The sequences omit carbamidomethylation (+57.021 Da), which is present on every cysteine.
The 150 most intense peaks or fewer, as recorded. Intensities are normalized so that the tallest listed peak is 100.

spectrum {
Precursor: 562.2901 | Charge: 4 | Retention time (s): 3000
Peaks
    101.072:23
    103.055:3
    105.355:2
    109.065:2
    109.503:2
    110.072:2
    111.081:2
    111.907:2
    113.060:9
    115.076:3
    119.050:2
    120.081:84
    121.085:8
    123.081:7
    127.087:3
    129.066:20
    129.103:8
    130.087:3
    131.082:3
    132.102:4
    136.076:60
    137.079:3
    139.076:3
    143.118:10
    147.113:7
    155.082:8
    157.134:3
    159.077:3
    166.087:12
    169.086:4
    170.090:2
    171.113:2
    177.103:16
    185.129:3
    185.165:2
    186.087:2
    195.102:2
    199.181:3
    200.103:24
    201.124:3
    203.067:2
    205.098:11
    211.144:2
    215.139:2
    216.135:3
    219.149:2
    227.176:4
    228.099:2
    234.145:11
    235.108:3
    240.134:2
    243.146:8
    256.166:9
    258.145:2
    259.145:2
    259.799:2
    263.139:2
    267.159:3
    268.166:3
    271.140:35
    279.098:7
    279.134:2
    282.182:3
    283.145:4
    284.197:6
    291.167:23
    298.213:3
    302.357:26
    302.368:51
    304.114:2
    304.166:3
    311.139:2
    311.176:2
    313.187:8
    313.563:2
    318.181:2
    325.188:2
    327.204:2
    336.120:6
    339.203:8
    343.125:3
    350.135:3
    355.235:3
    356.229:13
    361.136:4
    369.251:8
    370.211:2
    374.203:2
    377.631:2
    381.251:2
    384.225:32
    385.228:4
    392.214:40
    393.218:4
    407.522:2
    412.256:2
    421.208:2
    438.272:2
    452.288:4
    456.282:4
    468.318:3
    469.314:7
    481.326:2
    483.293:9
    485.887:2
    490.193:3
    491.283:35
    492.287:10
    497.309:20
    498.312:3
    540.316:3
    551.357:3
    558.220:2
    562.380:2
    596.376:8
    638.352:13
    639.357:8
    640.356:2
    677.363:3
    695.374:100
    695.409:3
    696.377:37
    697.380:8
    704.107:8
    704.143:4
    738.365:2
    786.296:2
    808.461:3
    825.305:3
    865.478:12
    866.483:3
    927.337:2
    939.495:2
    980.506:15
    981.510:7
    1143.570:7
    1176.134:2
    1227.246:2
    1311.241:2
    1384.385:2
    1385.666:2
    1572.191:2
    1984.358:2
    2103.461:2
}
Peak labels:
- a2, 101.072
- immonium F, 120.081
- immonium F isotope, 121.085
- b2, 129.066
- y1-18, 129.103
- y1-17, 130.087
- internal GT-28, 131.082
- immonium Y, 136.076
- immonium Y isotope, 137.079
- internal GI-28, 143.118
- y1, 147.113
- internal AI-28, 157.134
- internal GT, 159.077
- internal GI, 171.113
- internal GF-28, 177.103
- internal AI, 185.129
- internal IL-28, 199.181
- b3, 200.103
- internal VT, 201.124
- internal SD, 203.067
- internal GF, 205.098
- y2-18, 216.135
- internal IL, 227.176
- y2, 234.145
- internal VGT-18, 240.134
- a4, 243.146
- internal AAI, 256.166
- internal VGT, 258.145
- b4, 271.140
- internal YD, 279.098
- internal FY-28, 283.145
- y3, 291.167
- internal AIL, 298.213
- internal TSD, 304.114
- internal GFV, 304.166
- internal FY, 311.139
- internal IGF, 318.181
- internal AAAI, 327.204
- internal YDG, 336.120
- internal SDF, 350.135
- a5, 356.229
- internal GTSD, 361.136
- internal AAIL, 369.251
- y4-18, 374.203
- b5, 384.225
- b5 isotope, 385.228
- y4, 392.214
- y4 isotope, 393.218
- a6, 469.314
- y5, 491.283
- y5 isotope, 492.287
- b6, 497.309
- b6 isotope, 498.312
- b7, 596.376
- y6, 638.352
- y6 isotope, 639.357
- y6 2nd isotope, 640.356
- y7-18, 677.363
- y7, 695.374
- y7 isotope, 696.377
- y7 2nd isotope, 697.380
- y8, 808.461
- y9, 865.478
- y9 isotope, 866.483
- y10, 980.506
- y10 isotope, 981.510
- y11, 1143.570
Suggested sequence: GAAAILVGTSDFYDGIGFVTGSK
Posterior probability: 99%
PTMs: none
Precursor mass error: +2.1 ppm
Share of listed intensity explained: 73%
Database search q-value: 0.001
Organism: Legionella pneumophila

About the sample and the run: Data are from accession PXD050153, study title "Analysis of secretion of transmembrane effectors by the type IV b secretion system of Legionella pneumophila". Taxon: Legionella pneumophila. The digest was prepared with trypsin. The peptide ions were fragmented by HCD; the mass spectrometer was Q Exactive.